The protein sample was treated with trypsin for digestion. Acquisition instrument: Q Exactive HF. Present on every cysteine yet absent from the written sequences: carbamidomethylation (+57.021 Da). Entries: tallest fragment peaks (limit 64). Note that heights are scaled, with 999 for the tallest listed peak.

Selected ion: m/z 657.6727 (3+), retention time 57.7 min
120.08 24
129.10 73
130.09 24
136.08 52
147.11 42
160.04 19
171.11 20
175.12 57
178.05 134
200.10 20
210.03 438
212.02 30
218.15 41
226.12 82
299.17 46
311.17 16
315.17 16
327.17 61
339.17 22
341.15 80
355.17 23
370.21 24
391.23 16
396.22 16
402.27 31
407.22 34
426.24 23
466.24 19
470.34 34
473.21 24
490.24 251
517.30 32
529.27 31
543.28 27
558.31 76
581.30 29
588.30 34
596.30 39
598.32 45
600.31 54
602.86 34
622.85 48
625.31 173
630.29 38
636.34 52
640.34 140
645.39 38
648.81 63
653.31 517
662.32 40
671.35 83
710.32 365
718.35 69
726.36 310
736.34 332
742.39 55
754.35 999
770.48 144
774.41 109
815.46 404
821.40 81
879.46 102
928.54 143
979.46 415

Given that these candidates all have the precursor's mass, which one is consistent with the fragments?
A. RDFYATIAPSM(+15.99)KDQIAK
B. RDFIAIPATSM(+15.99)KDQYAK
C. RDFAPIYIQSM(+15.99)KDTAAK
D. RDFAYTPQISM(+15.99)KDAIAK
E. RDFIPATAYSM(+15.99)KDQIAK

D
b and y ions matched: 4 for A, 2 for B, 4 for C, 10 for D and 2 for E.

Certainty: 0.99
Interpreted peaks:
* 754.35 = b6
* 653.31 = b5
* 979.46 = b8
* 815.46 = y8-CH4SO
* 736.34 = b6-H2O
* 726.36 = a6
* 490.24 = b4
* 625.31 = a5
* 774.41 = y7-H2O
* 879.46 = y8
* 226.12 = internal PQ
* 129.10 = y1-H2O
* 136.08 = imm Y
* 636.34 = precursor-CH4SO 3+
* 147.11 = y1
* 218.15 = y2
* 645.39 = y6
* 517.30 = y5
* 402.27 = y4
* 581.30 = b10-H2O 2+
* 120.08 = imm F
* 130.09 = y1-NH3
* 473.21 = b4-NH3
* 426.24 = internal PQIS
* 315.17 = internal KDA